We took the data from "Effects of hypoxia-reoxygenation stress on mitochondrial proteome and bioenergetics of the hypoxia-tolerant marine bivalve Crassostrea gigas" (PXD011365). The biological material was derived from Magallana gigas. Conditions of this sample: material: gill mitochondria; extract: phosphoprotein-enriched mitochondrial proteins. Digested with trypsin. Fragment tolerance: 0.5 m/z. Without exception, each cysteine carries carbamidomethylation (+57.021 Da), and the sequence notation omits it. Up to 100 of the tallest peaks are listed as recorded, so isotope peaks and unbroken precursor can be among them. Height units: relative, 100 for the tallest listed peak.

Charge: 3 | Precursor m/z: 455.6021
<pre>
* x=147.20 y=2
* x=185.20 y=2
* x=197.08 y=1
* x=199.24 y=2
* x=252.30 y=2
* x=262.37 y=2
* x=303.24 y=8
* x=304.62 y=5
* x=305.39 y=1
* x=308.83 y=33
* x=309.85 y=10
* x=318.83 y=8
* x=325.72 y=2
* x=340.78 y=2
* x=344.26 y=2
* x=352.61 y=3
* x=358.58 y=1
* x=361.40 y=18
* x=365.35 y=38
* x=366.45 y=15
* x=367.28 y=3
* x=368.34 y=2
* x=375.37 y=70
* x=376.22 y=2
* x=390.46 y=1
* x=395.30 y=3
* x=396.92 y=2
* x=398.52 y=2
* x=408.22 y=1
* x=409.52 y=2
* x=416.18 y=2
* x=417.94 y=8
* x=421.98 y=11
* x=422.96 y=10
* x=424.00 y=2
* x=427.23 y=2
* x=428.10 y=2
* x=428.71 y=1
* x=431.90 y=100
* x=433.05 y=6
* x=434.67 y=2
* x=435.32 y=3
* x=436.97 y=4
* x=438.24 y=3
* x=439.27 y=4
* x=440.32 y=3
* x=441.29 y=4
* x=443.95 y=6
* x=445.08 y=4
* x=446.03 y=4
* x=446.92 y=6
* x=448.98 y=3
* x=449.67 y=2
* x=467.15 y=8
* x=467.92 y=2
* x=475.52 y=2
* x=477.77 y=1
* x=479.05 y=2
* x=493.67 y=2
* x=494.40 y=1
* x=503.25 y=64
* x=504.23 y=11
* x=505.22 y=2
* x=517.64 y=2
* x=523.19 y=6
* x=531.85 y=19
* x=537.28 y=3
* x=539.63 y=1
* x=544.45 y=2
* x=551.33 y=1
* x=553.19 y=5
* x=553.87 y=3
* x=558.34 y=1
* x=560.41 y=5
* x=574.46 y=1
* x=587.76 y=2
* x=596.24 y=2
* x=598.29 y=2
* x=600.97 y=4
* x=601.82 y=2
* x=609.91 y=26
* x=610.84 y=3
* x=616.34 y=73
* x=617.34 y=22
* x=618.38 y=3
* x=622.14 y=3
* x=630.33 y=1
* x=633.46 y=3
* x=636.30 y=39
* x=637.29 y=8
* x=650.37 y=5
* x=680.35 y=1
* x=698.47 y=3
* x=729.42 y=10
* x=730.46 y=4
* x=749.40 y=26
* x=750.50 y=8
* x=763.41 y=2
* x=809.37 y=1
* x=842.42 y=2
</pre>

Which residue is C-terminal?
Lysine [K].

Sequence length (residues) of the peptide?
13 residues in total.

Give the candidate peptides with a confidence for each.
#1 VHNATLILAEGVK	99%

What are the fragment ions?
  303.24 y3
  503.25 y5
  616.34 y6
  308.83 y6²⁺
  729.42 y7
  365.35 y7²⁺
  421.98 y8²⁺
  633.46 y12²⁺
  523.19 b5
  636.30 b6
  318.83 b6²⁺
  749.40 b7
  375.37 b7²⁺
  431.90 b8²⁺
  531.85 b10²⁺
  560.41 b11²⁺
  609.91 b12²⁺
  504.23 y5 isotope
  617.34 y6 isotope
  637.29 b6 isotope
  730.46 y7 isotope
  750.50 b7 isotope